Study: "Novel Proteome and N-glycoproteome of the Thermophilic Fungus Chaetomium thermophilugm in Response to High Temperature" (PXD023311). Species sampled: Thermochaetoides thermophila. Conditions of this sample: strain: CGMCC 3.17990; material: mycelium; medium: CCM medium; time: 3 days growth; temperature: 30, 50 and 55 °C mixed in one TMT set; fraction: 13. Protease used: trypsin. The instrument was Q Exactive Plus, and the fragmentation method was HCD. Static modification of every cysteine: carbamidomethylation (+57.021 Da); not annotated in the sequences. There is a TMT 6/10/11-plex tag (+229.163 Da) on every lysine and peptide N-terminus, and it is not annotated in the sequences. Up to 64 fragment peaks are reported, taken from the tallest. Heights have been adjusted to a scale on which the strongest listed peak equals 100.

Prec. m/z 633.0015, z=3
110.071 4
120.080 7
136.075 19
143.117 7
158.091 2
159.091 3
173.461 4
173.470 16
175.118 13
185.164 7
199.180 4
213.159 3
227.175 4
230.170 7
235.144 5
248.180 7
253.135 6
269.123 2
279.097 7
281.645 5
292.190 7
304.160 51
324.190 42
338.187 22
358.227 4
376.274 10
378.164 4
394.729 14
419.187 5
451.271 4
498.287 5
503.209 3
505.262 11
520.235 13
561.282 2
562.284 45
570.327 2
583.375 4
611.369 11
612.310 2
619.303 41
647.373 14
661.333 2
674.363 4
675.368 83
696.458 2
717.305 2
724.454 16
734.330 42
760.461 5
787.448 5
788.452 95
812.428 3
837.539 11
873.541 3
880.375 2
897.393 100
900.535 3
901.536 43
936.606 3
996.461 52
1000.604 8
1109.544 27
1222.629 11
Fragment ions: 897.393 y7; 788.452 b6; 675.368 b5; 996.461 y8; 304.160 y2; 562.284 b4; 901.536 b7; 734.330 y6; 619.303 y5; 1109.544 y9; 136.075 imm. Y; 724.454 b6-CH4SO; 647.373 a5; 520.235 y4; 175.118 y1; 1222.629 y10; 837.539 b7-CH4SO; 611.369 b5-CH4SO; 505.262 b3; 1000.604 b8; 185.164 int. LV-CO; 230.170 whole tag; 279.097 int. YD; 419.187 y3; 498.287 b4-CH4SO; 760.461 a6; 378.164 int. VYD; 199.180 int. IL-CO; 358.227 b2; 227.175 int. IL; 213.159 int. LV; 873.541 a7; 936.606 b8-CH4SO; 503.209 y4-NH3; 717.305 y6-NH3; 158.091 y1-NH3
Candidates, best first: {"GAM(+15.99)GILLVYDVTDER": 0.99}
Mods: oxidation on M3
Monoisotopic mass: 1895.9866 Da
Mass error: -2.0 ppm
Explained intensity: 80%
Backbone bonds with an ion: 13 of 14
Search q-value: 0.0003
From protein: GTP-binding protein (CTHT_0032610, G0S584)
Protein positions: 83-97
Taxon: Chaetomium thermophilum
Measured neutral mass: 1895.983 Da
Order not shown by the fragments: G1-A2